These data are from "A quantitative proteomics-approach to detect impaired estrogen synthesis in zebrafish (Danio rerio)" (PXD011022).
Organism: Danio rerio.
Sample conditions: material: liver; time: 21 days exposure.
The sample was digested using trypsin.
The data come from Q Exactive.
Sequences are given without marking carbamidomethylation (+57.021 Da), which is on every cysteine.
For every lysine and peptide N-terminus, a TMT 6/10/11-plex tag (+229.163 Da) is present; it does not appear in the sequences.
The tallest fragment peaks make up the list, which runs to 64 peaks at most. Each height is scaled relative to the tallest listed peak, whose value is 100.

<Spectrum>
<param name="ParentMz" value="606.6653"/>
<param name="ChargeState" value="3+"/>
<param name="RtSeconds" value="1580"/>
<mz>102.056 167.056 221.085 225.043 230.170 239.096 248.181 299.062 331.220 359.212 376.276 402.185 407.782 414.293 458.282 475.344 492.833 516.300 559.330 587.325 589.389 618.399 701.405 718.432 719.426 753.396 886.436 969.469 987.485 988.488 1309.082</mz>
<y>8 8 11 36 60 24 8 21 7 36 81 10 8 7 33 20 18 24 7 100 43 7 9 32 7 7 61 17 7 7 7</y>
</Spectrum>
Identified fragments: 102.06 [imm E], 230.17 [cleaved tag], 331.22 [a1], 359.21 [b1], 376.28 [y1], 458.28 [b2], 475.34 [y2], 559.33 [a3], 587.33 [b3], 589.39 [y3], 701.41 [y4-NH3], 718.43 [y4], 753.40 [b5-H2O], 886.44 [b6], 969.47 [b7-H2O], 987.49 [b7], 988.49 [b7 iso1]
Leading candidate: EVEPSDTIENVK, probability 99%
Mods: only the fixed ones
Elemental formula: C73[13C]8H134N16[15N]2O28
Theoretical neutral mass: 1816.9824 Da
Bonds covered: 9 of 11
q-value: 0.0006
Observed mass: 1816.974 Da
Cleavage: one end was not made by the enzyme
Residues the ladder does not order: P4-D6